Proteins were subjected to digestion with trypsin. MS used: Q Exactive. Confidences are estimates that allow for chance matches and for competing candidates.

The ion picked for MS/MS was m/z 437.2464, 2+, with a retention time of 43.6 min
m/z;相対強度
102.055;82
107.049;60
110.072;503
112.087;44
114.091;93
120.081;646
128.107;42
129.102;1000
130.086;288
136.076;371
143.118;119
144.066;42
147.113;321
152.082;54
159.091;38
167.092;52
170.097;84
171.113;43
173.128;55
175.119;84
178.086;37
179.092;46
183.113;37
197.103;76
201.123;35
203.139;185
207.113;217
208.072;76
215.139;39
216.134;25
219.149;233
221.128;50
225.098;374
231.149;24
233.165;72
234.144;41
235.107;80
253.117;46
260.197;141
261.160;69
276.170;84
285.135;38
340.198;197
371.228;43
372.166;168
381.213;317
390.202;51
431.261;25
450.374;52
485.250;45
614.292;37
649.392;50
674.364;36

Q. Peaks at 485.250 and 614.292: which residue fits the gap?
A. A difference of 129.042 is observed; it matches glutamate (E), residue mass 129.043.

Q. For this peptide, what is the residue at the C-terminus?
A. That is lysine (K).

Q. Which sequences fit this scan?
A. SHFIELK
Confidence: strong

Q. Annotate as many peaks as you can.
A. y1+ +K 147.11, y2+ +L 260.20, y5+ +FIE 649.39, b2+ +SH 225.10, b3+ +F 372.17, b4+ +I 485.25, b5+ +E 614.29, y1-H2O+ 129.10, y1-NH3+ 130.09, y3-H2O+ 371.23, a2+ 197.10, internal FIE 390.20, immonium E 102.06, immonium H 110.07, immonium F 120.08

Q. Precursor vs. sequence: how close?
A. The calculated m/z is 437.2451, so the error is +3.0 ppm.

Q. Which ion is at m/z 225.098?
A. m/z 225.098: b2+, the first 2 residues (SH), charge 1+.